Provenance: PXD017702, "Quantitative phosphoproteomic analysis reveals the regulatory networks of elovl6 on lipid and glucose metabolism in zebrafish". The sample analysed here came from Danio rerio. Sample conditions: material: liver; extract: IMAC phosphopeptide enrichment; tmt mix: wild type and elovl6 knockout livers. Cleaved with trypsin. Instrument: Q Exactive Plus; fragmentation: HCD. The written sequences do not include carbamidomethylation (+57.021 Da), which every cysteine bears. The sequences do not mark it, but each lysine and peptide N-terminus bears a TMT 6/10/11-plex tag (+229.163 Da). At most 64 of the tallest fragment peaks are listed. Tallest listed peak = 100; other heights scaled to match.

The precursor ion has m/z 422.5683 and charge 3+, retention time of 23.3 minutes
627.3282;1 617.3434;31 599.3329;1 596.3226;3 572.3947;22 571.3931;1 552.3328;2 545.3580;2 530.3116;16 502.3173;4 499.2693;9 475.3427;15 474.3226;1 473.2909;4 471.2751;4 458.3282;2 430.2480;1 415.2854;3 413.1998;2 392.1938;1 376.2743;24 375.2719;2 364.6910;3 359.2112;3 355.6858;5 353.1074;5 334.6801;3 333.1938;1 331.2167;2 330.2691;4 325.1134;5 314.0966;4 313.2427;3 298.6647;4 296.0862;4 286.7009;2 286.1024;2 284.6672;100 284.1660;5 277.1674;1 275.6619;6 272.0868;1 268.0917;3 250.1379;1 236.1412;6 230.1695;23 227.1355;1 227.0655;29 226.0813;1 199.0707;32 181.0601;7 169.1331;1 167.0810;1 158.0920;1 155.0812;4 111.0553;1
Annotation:
376.2743,y1 +K
475.3427,y2 +V
572.3947,y3 +P
286.7009,y3^2
359.2112,b1 +E
430.2480,b2 +A
499.2693,b3-98
596.3226,b4-98
331.2167,a1
230.1695,intact tag
Ranking:
  EAS[+79.9663]PPVK	99%
Molecular formula: C48[13C]8H95N10[15N]2O18P; Mass error: -0.3 ppm; Explained intensity: 24%; Cleavages seen: 5 of 6; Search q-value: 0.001; From protein: Thyroid hormone receptor-associated protein 3b isoform X1 (thrap3b, A0AB32TCL0); Protein positions: 480-486; Order not shown by the fragments: S3-P4